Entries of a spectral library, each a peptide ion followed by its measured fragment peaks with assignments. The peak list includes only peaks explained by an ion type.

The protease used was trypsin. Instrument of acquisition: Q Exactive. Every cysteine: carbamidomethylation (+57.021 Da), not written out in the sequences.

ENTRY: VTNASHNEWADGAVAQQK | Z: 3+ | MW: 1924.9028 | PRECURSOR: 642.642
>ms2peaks
147.113 : 262 = y1+
173.129 : 311 = a2+
201.123 : 233 = b2+
244.093 : 202 = NE internal
257.161 : 203 = y2-H2O+
258.146 : 341 = y2-NH3+
275.171 : 231 = y2+
385.220 : 232 = y3-H2O+
386.204 : 259 = b4+
474.268 : 999 = y4+
573.336 : 532 = y5+
644.372 : 151 = y6+
701.395 : 901 = y7+
816.424 : 756 = y8+
853.383 : 745 = b8+
887.463 : 373 = y9+
1073.536 : 134 = y10+
Chance of being right: 0.99

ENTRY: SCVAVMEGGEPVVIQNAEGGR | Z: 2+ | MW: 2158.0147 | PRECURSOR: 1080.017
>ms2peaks
248.070 : 127 = b2+
289.162 : 86 = y3+
331.144 : 20 = CVA internal
347.138 : 224 = b3+
400.166 : 52 = b4-H2O+
418.176 : 313 = b4+
489.248 : 59 = y5+
517.243 : 101 = b5+
603.286 : 69 = y6+
648.286 : 16 = b6+
731.342 : 144 = y7+
844.429 : 234 = y8+
943.493 : 129 = y9+
1139.618 : 999 = y11+
1268.653 : 135 = y12+
1325.682 : 110 = y13+
1382.702 : 552 = y14+
1511.742 : 218 = y15+
1512.745 : 310 = y15+ isotope
1625.760 : 17 = y16-NH3+
1642.796 : 150 = y16+
Chance of being right: 0.99

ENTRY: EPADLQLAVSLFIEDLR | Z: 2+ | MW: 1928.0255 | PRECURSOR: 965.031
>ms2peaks
175.119 : 64 = y1+
187.072 : 43 = AD internal
229.119 : 188 = DL internal
242.150 : 68 = LQ internal
284.124 : 98 = PAD internal
288.203 : 462 = y2+
300.156 : 208 = ADL internal
395.157 : 758 = b4-H2O+
403.229 : 59 = y3+
508.240 : 325 = b5-H2O+
525.267 : 64 = PADLQ internal
638.352 : 43 = PADLQL internal
645.359 : 69 = y5+
749.380 : 100 = b7-H2O+
792.425 : 209 = y6+
992.545 : 728 = y8+
1091.611 : 543 = y9+
1162.650 : 999 = y10+
1275.726 : 902 = y11+
1403.790 : 491 = y12+
Chance of being right: 0.90

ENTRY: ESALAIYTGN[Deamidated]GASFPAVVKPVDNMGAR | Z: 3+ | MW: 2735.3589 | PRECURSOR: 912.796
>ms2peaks
199.071 : 19 = b2-H2O+
268.165 : 29 = PAV internal
270.109 : 59 = b3-H2O+
272.160 : 23 = SAL internal
288.119 : 66 = b3+
343.197 : 41 = SALA internal
367.235 : 23 = PAVV internal
383.193 : 64 = b4-H2O+
401.203 : 30 = b4+
444.245 : 27 = a5+
454.230 : 96 = b5-H2O+
472.241 : 77 = b5+
548.261 : 149 = y5+
585.325 : 20 = b6+
663.288 : 18 = y6+
859.408 : 493 = y8+
987.504 : 250 = y9+
1076.528 : 25 = y21++
1086.572 : 237 = y10+
1185.641 : 94 = y11+
1256.680 : 78 = y12+
1336.702 : 27 = y13-NH3+
1353.731 : 999 = y13+
1500.810 : 83 = y14+
1587.835 : 73 = y15+
1715.890 : 140 = y17+
1830.920 : 65 = y18+
1887.940 : 146 = y19+
1988.982 : 107 = y20+
2134.030 : 36 = y21-H2O+
2152.048 : 191 = y21+
2265.120 : 46 = y22+
Chance of being right: 0.98